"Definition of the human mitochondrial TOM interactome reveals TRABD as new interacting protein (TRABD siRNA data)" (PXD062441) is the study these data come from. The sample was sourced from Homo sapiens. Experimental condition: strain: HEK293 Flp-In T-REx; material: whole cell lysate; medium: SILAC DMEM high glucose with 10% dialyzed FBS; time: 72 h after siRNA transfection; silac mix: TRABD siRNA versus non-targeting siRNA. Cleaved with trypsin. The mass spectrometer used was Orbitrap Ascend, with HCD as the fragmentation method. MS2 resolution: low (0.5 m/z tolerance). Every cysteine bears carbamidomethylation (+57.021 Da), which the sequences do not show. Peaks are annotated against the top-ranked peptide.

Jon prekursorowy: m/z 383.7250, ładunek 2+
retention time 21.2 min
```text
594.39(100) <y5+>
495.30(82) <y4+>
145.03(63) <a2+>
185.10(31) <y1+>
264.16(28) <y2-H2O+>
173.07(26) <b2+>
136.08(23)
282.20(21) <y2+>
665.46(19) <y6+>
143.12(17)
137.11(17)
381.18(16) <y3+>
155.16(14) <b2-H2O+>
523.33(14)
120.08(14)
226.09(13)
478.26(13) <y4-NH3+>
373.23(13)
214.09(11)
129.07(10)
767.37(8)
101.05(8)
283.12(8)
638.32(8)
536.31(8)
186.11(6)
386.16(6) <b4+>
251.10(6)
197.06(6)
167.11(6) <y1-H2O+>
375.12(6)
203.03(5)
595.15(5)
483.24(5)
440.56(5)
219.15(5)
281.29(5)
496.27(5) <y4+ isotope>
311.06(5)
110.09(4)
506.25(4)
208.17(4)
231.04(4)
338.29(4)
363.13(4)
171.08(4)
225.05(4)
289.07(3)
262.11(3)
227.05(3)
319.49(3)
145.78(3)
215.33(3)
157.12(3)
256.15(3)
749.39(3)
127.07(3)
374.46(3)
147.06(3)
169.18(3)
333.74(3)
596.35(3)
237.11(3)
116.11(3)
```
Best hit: TAVNVPR(+10.01)
Probability: 99%
Mods: a heavy SILAC label on R7
Formula: C26[13C]6H57N7[15N]4O10
Backbone bonds with an ion: 6 of 6
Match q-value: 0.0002
Source protein: PDZ and LIM domain protein 5 (PDLIM5, Q96HC4)
Species: Homo sapiens
Neutral mass: 765.435 Da